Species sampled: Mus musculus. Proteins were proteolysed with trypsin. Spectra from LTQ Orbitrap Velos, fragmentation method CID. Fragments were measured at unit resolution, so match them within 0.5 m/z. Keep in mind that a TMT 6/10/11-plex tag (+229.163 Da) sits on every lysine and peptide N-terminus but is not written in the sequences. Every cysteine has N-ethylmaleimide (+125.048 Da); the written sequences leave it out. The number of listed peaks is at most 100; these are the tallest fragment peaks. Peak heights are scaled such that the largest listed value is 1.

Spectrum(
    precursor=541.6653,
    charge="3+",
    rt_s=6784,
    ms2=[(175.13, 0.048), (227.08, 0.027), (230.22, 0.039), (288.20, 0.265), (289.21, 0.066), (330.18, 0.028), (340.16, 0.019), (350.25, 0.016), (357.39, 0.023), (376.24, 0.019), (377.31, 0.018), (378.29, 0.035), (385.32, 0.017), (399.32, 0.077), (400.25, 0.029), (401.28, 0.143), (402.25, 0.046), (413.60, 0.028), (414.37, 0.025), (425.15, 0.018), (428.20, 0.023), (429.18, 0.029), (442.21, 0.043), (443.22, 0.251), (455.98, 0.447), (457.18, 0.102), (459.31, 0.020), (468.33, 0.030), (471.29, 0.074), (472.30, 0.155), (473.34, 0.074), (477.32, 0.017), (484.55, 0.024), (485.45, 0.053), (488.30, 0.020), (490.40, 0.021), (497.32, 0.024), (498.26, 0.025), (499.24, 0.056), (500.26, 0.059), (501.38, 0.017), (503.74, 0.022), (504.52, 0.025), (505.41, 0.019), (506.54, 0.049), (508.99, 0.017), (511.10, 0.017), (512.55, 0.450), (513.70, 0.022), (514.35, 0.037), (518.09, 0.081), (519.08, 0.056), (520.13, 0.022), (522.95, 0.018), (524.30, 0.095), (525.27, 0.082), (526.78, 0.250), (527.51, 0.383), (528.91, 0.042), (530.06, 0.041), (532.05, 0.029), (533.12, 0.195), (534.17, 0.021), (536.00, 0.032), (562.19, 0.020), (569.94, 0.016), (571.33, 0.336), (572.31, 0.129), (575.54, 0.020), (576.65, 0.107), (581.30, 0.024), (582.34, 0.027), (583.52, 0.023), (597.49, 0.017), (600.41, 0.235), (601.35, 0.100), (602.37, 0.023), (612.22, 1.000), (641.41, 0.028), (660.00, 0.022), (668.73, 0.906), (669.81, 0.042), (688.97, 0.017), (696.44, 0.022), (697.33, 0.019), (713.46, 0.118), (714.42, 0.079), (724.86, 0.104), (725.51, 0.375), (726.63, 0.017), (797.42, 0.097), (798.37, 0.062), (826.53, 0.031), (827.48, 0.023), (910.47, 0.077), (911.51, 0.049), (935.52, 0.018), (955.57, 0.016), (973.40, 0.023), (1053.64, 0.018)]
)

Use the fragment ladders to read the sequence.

Precursor m/z = 541.6653, charge = 3+, neutral mass = 1621.974 Da.

y ions read from the C-terminal end; the starting point is water plus a proton (19.018):
y1 175.13: +156.11 = R
y2 288.20: +113.07 = L/I
y3 401.28: +113.08 = L/I
y4 472.30: +71.02 = A
y5 600.41: +128.11 = Q
y6 713.46: +113.05 = L/I
y7 826.53: +113.07 = L/I
y8 955.57: +129.04 = E
The whole peptide (MH+) lies 667.41 above the last y ion, matching a gap of unknown composition

The b ions, taken from the N-terminus, build up from a proton (1.007):
b? 429.18: +428.17 = a gap that could be A + Q, after taking off the terminal +229.16
b? 500.26: +71.08 = A
b? 571.33: +71.07 = A
b? 797.42: +226.09 = a gap that could be E + P, or L/I + L/I
b? 910.47: +113.05 = L/I

Given the precursor mass, the b ion at 571.33 and the y ion at 955.57 break bonds that are 97.09 apart: P

Partial sequence: [gap 428.17]AAPELLQALLR. L = Leu or Ile.

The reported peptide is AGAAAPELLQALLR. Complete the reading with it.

428.17: [TMT6plex]-AGA, 428.259 by calculation
Calculated mass 1621.972 Da; observed 1621.974 Da.

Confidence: confident, 99%
Peak annotations: 175.13 is y1 | 288.20 is y2 | 330.18 is a2 | 401.28 is y3 | 402.25 is y3 M+1 | 429.18 is b3 | 455.98 is b8(2+) | 472.30 is y4 | 500.26 is b4 | 501.38 is b4 M+1 | 512.55 is b9(2+) | 526.78 is y9(2+) | 571.33 is b5 | 572.31 is b5 M+1 | 576.65 is b10(2+) | 582.34 is y5-H2O | 600.41 is y5 | 601.35 is y5 M+1 | 612.22 is b11(2+) | 668.73 is b12(2+) | 696.44 is y6-NH3 | 713.46 is y6 | 724.86 is b13(2+) | 797.42 is b7 | 798.37 is b7 M+1 | 826.53 is y7 | 910.47 is b8 | 911.51 is b8 M+1 | 955.57 is y8